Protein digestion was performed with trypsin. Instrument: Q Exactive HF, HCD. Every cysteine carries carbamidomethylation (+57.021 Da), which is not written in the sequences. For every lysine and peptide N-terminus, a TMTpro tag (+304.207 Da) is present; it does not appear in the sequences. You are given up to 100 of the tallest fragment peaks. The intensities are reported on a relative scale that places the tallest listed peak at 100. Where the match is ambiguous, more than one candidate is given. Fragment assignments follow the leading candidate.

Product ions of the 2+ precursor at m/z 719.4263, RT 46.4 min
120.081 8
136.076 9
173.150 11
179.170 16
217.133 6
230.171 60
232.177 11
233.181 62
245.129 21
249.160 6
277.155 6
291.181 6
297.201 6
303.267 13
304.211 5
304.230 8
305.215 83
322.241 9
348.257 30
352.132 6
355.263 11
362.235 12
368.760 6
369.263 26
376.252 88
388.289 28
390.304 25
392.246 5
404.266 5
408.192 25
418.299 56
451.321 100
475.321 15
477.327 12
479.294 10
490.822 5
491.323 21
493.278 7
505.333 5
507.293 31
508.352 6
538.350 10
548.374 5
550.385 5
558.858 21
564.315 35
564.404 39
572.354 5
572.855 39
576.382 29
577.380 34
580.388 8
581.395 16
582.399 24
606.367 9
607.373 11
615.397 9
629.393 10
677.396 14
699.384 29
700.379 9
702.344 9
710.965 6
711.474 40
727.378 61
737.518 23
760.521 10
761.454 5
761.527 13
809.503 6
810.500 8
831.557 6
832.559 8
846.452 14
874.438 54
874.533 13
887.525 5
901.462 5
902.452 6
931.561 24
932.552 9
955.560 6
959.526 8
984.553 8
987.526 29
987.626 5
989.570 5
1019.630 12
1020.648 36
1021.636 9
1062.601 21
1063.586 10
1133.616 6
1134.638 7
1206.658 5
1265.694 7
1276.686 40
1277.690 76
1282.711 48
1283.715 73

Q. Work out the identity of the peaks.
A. 451.321: y1+ +K; 564.404: y2+ +L; 711.474: y3+ +F; 874.533: y4+ +Y; 931.561: y5+ +G; 1062.601: y6+ +M; 376.252: b1+ +A; 507.293: b2+ +M; 564.315: b3+ +G; 727.378: b4+ +Y; 874.438: b5+ +F; 987.526: b6+ +L; 348.257: a1+; 479.294: a2+; 699.384: a4+; 846.452: a5+; 352.132: int MGY; 120.081: immonium F; 136.076: immonium Y; 305.215: cleaved tag

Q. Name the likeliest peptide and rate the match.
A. AMGYFLK
ID confidence: 99%